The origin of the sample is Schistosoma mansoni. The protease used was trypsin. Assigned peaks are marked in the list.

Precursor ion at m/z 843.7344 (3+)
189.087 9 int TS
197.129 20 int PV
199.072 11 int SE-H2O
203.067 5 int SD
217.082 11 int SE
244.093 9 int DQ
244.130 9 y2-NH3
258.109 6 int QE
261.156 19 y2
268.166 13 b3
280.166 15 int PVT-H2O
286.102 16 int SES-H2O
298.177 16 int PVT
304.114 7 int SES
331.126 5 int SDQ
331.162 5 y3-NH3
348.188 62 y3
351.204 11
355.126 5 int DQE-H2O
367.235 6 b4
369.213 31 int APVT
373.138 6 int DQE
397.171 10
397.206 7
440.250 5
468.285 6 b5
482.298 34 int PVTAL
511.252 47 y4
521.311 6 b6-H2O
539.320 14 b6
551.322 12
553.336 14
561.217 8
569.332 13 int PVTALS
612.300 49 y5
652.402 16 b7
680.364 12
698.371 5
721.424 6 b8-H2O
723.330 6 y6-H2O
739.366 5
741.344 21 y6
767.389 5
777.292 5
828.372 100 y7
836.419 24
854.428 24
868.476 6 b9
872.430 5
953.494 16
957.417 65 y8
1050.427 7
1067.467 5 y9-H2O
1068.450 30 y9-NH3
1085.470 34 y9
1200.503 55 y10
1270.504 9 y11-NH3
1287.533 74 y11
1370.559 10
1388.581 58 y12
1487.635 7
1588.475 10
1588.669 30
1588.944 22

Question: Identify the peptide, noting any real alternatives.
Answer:
  VAPVTALSESSVTSDQESETYSNK - near certain